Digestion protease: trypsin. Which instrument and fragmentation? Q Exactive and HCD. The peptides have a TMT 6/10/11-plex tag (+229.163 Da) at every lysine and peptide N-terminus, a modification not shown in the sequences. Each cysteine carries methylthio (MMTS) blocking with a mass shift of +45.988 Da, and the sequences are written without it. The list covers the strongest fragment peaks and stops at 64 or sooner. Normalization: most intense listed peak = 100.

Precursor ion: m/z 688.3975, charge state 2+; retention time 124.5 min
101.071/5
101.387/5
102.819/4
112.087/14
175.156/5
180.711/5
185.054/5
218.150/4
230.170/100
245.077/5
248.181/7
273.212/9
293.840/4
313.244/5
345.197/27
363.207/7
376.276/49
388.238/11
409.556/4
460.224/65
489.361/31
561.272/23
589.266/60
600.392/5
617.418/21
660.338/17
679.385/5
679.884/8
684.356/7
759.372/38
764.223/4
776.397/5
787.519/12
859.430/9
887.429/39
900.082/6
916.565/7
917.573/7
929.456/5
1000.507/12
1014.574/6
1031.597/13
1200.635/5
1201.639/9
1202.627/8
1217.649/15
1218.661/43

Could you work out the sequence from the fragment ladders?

The uncharged mass of the precursor at m/z 688.3975 (2+) is 1374.780 Da.

Starting from water plus a proton (19.018), the y series reads from the C-terminus:
y1 376.276: +357.258 = K(+229.16)
y2 489.361: +113.085 = L/I
y3 617.418: +128.057 = Q
y5 787.519: +170.101 = possibly A + V, or G + L/I (order not shown)
y6 916.565: +129.046 = E
y7 1031.597: +115.032 = D
From the final y ion to the whole peptide (MH+): 344.19 = D with the terminal +229.16

From a start of one proton (1.007), the b ions read from the N-terminal end:
b1 345.197: +344.190 = D with the terminal +229.16
b2 460.224: +115.027 = D
b3 589.266: +129.042 = E
b5 759.372: +170.106 = possibly A + V, or G + L/I (order not shown)
b6 887.429: +128.057 = Q
b7 1000.507: +113.078 = L/I
The last b ion falls 357.27 short of MH+ minus water, which corresponds to K(+229.16)

Putting the steps together: DDE(170.106 Da)QLK. This is not a full sequence. L stands for leucine or isoleucine, which have the same mass.

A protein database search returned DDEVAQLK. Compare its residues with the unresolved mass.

170.106: VA, 170.106 by calculation
Peptide mass: 1374.776 Da (calculated).

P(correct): 99%
Labelled peaks:
230.17: whole tag
460.22: b2
589.27: b3
376.28: y1
887.43: b6
759.37: b5
489.36: y2
345.20: b1
561.27: a3
617.42: y3
1031.60: y7
1000.51: b7
787.52: y5
859.43: a6
679.88: p-NH3++
917.57: y6 isotope
916.57: y6
1014.57: y7-NH3
600.39: y3-NH3
679.39: p-H2O++
101.07: Q immonium
245.08: DE internal